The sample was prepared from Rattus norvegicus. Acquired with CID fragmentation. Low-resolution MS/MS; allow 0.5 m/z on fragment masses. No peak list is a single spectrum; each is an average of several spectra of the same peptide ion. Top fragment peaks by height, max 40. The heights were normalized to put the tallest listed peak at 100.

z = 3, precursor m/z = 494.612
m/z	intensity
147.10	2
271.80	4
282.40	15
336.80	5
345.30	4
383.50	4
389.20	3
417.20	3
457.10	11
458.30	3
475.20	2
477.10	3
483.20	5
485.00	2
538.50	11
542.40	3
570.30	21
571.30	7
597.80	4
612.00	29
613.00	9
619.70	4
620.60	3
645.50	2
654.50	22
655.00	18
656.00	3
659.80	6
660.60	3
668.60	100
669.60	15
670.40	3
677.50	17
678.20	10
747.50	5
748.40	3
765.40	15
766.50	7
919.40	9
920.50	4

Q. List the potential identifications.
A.
1) SRVNLFSDRFIK	0.99

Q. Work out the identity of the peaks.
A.
- 147.10: y1
- 282.40: y4²⁺
- 389.20: y3-H2O
- 457.10: b4
- 458.30: b4 isotope
- 538.50: b9²⁺
- 570.30: b5 or y9²⁺
- 612.00: b10²⁺
- 619.70: y10²⁺
- 668.60: b11²⁺
- 678.20: y5
- 765.40: y6
- 766.50: y6 isotope
- 919.40: b8
- 920.50: b8 isotope

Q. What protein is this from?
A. Thy-1 membrane glycoprotein (Thy1, P01830), residues 76 to 87.